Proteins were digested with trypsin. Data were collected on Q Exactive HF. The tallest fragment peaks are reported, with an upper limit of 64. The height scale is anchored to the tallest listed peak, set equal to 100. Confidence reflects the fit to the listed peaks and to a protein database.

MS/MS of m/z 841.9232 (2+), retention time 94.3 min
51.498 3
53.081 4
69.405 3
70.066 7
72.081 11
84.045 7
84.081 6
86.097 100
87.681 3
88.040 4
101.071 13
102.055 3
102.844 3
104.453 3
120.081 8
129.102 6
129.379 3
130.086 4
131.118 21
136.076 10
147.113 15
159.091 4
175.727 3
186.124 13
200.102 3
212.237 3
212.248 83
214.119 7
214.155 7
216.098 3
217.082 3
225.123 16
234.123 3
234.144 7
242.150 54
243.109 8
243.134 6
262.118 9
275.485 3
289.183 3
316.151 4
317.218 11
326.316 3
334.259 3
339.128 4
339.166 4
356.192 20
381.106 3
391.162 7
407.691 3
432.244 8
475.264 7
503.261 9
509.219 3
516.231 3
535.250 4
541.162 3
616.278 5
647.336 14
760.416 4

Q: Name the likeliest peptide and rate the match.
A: LQNFESGFLSQDGLK [0.99]

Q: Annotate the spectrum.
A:
147.113	y1
317.218	y3
432.244	y4
647.336	y6
760.416	y7
242.150	b2
356.192	b3
503.261	b4
129.102	y1-18
130.086	y1-17
225.123	b2-17
339.166	b3-17
214.155	a2
475.264	a4
216.098	int SQ
217.082	int ES
234.123	int NF-28
243.109	int QN
262.118	int NF
391.162	int NFE
84.045	immonium E-18
84.081	immonium K-17
86.097	immonium L/I
88.040	immonium D
101.071	immonium Q
102.055	immonium E
120.081	immonium F

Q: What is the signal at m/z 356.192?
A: The peak at m/z 356.192 is assigned to b3, which represents the first 3 residues (LQN), charge 1+.

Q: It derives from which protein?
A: Membrane protein (CNAG_00309, J9VEK1), residues 850 to 864.

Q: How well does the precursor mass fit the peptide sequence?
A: Calculated m/z: 841.9229; error: +0.4 ppm.